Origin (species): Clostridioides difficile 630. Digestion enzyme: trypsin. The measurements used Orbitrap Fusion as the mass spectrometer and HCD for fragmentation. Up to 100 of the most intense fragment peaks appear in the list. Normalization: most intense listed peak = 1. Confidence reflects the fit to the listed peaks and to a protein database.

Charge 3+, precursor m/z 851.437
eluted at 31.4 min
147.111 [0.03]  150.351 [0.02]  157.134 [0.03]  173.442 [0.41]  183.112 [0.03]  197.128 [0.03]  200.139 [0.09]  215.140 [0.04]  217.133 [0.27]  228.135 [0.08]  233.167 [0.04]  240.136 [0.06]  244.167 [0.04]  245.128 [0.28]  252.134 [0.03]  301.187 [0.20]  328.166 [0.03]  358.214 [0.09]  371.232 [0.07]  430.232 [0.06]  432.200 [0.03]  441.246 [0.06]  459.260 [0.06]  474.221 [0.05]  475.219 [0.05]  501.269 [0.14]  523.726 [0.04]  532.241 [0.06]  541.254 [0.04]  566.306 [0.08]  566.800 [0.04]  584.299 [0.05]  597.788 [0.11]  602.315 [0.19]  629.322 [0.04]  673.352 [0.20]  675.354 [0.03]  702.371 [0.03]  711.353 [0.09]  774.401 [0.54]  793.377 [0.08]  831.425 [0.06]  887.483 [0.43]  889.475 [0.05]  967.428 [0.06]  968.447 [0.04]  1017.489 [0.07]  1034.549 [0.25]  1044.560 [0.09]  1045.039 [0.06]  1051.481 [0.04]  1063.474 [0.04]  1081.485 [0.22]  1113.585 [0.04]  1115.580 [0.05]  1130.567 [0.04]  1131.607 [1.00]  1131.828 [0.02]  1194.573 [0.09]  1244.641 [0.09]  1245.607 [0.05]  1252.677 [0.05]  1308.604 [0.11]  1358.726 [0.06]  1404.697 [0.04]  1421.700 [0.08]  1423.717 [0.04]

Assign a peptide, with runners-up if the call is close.
KELSSTM(ox)SSNINLPFITATAEGPK
Match probability: 99%

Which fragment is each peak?
147.111 y1, 197.128 int. IT-H2O, 200.139 int. NI-CO, 215.140 int. IT, 217.133 int. PF-CO, 228.135 int. NI, 240.136 b2-H2O, 244.167 y2, 245.128 int. PF, 301.187 y3, 358.214 int. LPF, 371.232 b3, 430.232 y4, 432.200 b8-NH3^2, 459.260 int. PFIT, 475.219 b9-H2O^2, 501.269 y5, 532.241 b10-H2O^2, 541.254 b10^2, 566.306 y11^2, 584.299 y6-H2O, 597.788 b11^2, 602.315 y6, 629.322 b6-NH3, 673.352 y7, 711.353 b13^2, 774.401 y8, 793.377 b7, 887.483 y9, 967.428 b9, 1017.489 b10-CH4SO, 1034.549 y10, 1063.474 b10-H2O, 1081.485 b10, 1113.585 y11-H2O, 1130.567 b11-CH4SO, 1131.607 y11, 1194.573 b11, 1308.604 b12, 1358.726 y13, 1421.700 b13

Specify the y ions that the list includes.
y1, y2, y3, y4, y5, y6, y7, y8, y9, y10, y11 and y13.